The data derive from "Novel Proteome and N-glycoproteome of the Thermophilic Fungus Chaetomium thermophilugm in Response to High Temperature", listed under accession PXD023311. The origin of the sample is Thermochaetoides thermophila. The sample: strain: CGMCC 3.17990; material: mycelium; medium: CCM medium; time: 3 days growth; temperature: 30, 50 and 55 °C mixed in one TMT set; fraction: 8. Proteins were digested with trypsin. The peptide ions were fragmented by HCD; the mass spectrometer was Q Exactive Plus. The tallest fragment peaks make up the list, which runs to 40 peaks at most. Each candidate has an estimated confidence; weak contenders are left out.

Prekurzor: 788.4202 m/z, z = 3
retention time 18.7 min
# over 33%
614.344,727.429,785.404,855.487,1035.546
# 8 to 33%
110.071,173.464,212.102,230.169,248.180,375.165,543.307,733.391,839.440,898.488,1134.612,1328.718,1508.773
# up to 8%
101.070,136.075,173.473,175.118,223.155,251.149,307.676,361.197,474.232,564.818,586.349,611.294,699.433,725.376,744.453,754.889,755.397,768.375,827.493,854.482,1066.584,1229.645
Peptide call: [TMT6plex]-GAANALQPNYVHLPVGYHGR - 99%
Formula: C104[13C]4H164N31[15N]O28; Mass error: -4.6 ppm; Intensity explained: 86%; Backbone bonds with an ion: 10 of 19; Protein: Fumarylacetoacetase (CTHT_0044780, G0S971); Protein positions: 158-177; Protein's organism: Chaetomium thermophilum; Measured neutral mass: 2362.239 Da; Order not fixed by the main ion series: G1-N4, P8-N9, P14-G19
Labelled peaks: 101.07 (Q immonium), 110.07 (H immonium), 136.08 (Y immonium), 175.12 (y1), 212.10 (PN internal), 223.16 (HL-CO internal), 230.17 (whole tag), 251.15 (HL internal), 375.17 (PNY internal), 474.23 (PNYV internal), 543.31 (b4), 586.35 (a5), 611.29 (PNYVH internal), 614.34 (b5), 699.43 (a6), 727.43 (b6), 733.39 (b12++), 754.89 (y13++), 755.40 (y13++ M+1), 768.38 (y7-NH3), 785.40 (y7), 827.49 (a7), 855.49 (b7), 898.49 (y8), 1035.55 (y9), 1066.58 (b9), 1134.61 (y10), 1229.65 (b10), 1328.72 (b11), 1508.77 (y13)